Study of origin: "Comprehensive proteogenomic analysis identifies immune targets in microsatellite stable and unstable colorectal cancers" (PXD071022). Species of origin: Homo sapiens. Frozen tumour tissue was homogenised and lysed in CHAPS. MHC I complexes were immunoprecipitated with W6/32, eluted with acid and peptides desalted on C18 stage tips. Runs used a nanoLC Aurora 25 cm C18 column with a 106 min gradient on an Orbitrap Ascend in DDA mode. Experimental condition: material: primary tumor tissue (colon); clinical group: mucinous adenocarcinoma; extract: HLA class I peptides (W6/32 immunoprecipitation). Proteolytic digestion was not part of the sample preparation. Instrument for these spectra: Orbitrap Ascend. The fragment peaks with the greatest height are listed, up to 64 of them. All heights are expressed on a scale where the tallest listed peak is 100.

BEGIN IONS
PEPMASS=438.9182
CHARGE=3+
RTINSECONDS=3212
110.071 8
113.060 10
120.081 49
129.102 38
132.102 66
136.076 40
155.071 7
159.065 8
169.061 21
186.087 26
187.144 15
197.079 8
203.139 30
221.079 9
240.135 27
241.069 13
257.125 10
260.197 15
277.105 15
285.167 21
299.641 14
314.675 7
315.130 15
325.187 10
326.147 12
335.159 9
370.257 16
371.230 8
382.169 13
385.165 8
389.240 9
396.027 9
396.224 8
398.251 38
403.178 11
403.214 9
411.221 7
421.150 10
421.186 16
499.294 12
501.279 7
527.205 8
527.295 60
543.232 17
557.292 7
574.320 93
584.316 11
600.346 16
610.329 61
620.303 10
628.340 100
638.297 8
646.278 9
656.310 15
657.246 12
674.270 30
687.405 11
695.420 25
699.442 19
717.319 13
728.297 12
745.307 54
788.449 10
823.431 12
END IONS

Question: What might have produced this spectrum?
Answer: RQLETLGQEKL
Confidence in the match: 99%

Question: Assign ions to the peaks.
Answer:
132.102 → y1
260.197 → y2
389.240 → y3
574.320 → y5
687.405 → y6
788.449 → y7
285.167 → b2
398.251 → b3
527.295 → b4
628.340 → b5
314.675 → b5++
371.230 → y3-H2O
557.292 → y5-NH3
610.329 → b5-H2O
370.257 → a3
600.346 → a5
186.087 → int. GQ
315.130 → int. GQE

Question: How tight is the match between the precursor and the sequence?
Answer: Calc. m/z 438.9174, error +1.9 ppm.